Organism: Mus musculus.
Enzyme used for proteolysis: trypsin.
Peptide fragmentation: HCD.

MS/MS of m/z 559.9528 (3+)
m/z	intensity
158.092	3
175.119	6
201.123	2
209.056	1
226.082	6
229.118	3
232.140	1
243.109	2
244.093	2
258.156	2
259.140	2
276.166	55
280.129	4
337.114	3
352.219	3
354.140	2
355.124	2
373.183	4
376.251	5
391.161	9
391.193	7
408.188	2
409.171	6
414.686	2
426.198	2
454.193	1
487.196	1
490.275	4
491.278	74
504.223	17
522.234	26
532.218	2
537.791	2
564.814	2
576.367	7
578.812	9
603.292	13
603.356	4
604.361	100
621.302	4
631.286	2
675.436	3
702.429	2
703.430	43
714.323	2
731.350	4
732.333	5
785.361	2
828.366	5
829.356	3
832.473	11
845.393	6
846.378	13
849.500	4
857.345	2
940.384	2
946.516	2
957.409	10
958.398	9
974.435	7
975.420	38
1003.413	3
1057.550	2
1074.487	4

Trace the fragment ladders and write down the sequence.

The precursor has m/z 559.9528 and charge 3+, which gives a neutral mass of 1676.837 Da.

y ions: C-terminus first, starting mass water plus a proton (19.018):
y1 175.119: +156.101 = R
y2 276.166: +101.047 = T
y3 391.193: +115.027 = D
y4 522.234: +131.041 = M
y5 621.302: +99.068 = V
y6 732.333: +111.031 = Q(-17.03)
y7 846.378: +114.045 = N
y8 975.420: +129.042 = E
y9 1074.487: +99.067 = V
Subtract the last y ion from the whole peptide (MH+): 603.36 = possibly L/I + W, after taking off the terminal +304.21 (order not shown)

Series: b; read from: N-terminus; start: a proton (1.007):
b1 376.251: +375.244 = A with the terminal +304.21
b2 491.278: +115.027 = D
b3 604.361: +113.083 = L/I
b4 703.430: +99.069 = V
b5 832.473: +129.043 = E
b6 946.516: +114.043 = N
b7 1057.550: +111.034 = Q(-17.03)

The matching sequence is (tmtpro)-ADIVENQ(-nh3)VMDTR, which has a calculated mass of 1676.836 Da. The masses do not tell L from I, so that choice is not read from the ladders.

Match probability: 85%
Close rivals: (tmtpro)-ADIVEN(-nh3)QVMDTR (prob. 5%)
Fragment assignments (best match):
- 604.361: b3
- 491.278: b2
- 276.166: y2
- 703.430: b4
- 975.420: y8
- 522.234: y4
- 504.223: y4-18
- 846.378: y7
- 603.292: y5-18
- 832.473: b5
- 957.409: y8-18
- 958.398: y8-17
- 576.367: a3
- 391.193: y3
- 175.119: y1
- 226.082: internal NQ(-nh3)
- 732.333: y6
- 828.366: y7-18
- 376.251: b1
- 373.183: y3-18
- 621.302: y5
- 1074.487: y9
- 337.114: internal ENQ(-nh3)-18
- 829.356: y7-17
- 229.118: internal DI
- 675.436: a4
- 158.092: y1-17
- 259.140: y2-17
- 414.686: y7-18^2
- 714.323: y6-18
- 355.124: internal ENQ(-nh3)
- 1057.550: b7
- 201.123: internal DI-28
- 258.156: y2-18
- 244.093: internal EN
- 946.516: b6
- 454.193: internal VENQ(-nh3)